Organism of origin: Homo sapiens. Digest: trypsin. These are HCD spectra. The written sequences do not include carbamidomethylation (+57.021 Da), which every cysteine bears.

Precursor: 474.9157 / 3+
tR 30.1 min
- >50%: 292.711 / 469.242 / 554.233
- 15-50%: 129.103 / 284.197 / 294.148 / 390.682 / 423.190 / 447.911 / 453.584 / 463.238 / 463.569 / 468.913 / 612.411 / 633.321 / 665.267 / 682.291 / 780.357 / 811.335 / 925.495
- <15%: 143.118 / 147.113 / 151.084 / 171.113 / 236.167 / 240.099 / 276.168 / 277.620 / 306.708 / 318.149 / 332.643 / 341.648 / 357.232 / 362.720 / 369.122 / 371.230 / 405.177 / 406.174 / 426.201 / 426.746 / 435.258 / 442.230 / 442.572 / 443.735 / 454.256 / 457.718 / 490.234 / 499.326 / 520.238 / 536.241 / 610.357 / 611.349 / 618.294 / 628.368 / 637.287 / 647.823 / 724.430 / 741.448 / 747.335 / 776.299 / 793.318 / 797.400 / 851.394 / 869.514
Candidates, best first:
* KKEIIEQMEM(ox)K | firm
Chemical formula: C60H107N15O20S2
Error: -0.4 ppm
Bond coverage: 9 of 10
Protein match: Exocyst complex component 5 (EXOC5, O00471)
Position in protein: 521-531
Neutral mass: 1421.725 Da
Peak identities: b2^2+ 129.103, y1 147.113, y4^2+ 277.620, y2 294.148, b5^2+ 306.708, y5-H2O^2+ 332.643, y5^2+ 341.648, b6-NH3^2+ 362.720, b6^2+ 371.230, y3-H2O 405.177, y6^2+ 406.174, y3 423.190, b7-NH3^2+ 426.746, b7^2+ 435.258, precursor-CH4SO^3+ 453.584, precursor-H2O^3+ 468.913, precursor-NH3^3+ 469.242, y4-CH4SO 490.234, b4 499.326, y4 554.233, b5 612.411, y5-CH4SO 618.294, y10^2+ 647.823, y5-NH3 665.267, y5 682.291, b6-NH3 724.430, b6 741.448, y6-CH4SO 747.335, y6-H2O 793.318, y6 811.335, b7 869.514